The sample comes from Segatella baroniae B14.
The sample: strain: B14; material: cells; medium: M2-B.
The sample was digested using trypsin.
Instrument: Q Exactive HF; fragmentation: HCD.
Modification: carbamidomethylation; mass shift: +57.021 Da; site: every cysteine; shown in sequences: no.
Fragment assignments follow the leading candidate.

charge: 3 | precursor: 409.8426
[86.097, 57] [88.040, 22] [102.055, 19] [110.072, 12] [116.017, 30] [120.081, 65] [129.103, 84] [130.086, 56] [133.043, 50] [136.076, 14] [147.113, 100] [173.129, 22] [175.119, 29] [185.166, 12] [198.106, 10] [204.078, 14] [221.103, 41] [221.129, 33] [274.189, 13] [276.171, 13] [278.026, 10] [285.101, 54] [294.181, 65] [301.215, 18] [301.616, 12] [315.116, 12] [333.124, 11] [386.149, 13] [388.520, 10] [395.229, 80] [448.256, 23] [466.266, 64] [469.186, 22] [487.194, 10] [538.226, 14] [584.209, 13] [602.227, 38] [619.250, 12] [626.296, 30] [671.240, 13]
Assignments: y1 +K = 147.113; y2 +F = 294.181; y3 +T = 395.229; y4 +A = 466.266; y5 +C = 626.296; b2 +M(ox)H = 285.101; b3 +T = 386.149; b4 +T = 487.194; b5 +D = 602.227; b5^2 = 301.616; y1-18 = 129.103; y1-17 = 130.086; y2-18 = 276.171; y4-18 = 448.256; b2-64 = 221.103; b4-18 = 469.186; b5-64 = 538.226; b5-18 = 584.209; internal CAT = 333.124; D immonium = 88.040; H immonium = 110.072; F immonium = 120.081; C(cam) immonium = 133.043
First choice: M(ox)HTTDCATFK - 99%
Mods: oxidation on M1
Monoisotopic mass: 1226.5060 Da
Precursor error: -0.0 ppm
Cleavages seen: 8 of 9
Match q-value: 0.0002
Species: Segatella baroniae
Neutral mass: 1226.506 Da
Order not fixed by the main ion series: M1-H2